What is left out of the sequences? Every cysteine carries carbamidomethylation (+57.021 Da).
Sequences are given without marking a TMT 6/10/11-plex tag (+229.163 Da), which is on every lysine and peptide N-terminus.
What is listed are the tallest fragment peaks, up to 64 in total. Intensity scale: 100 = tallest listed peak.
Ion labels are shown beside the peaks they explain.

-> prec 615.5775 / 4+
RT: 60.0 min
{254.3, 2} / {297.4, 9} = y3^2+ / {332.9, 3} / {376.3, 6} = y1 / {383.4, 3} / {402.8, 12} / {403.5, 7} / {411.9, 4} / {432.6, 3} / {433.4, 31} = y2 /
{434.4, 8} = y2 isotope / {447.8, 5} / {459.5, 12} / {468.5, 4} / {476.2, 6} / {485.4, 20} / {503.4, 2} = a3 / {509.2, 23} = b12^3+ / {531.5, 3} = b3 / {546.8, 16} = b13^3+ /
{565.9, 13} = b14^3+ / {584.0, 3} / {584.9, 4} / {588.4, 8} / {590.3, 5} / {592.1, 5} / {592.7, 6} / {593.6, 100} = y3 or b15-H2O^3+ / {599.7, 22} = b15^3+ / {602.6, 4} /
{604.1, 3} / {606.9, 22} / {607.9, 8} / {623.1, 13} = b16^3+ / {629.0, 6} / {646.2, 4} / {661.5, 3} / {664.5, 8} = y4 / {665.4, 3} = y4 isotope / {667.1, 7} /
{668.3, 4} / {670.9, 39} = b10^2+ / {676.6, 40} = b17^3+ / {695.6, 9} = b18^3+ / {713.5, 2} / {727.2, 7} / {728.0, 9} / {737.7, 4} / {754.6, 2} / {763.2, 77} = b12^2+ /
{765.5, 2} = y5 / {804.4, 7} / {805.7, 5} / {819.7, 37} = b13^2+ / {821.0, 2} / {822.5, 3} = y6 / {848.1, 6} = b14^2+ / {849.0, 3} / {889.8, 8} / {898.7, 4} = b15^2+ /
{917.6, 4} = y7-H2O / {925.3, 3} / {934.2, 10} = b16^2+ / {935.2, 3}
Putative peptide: TTVHHYSGNNLALGTACGK - high
Formula: C100[13C]8H173N29[15N]2O32S
Mass error: +0.7 ppm
Explained intensity: 68%
Bond coverage: 9 of 18
Protein's organism: Paratrimastix pyriformis
Precursor neutral mass: 2458.281 Da
Residues the ladder does not order: T1-V3, H4-N10, L11-A12

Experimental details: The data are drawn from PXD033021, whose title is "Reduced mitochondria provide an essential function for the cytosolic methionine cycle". Organism of origin: Paratrimastix pyriformis. Experimental condition: material: cells; tmt channels: differential centrifugation subcellular fractions (LOPIT). Digestion was done with trypsin. The fragmentation method was CID, and the measurements were made on Orbitrap Fusion. Fragment tolerance: 0.5 m/z.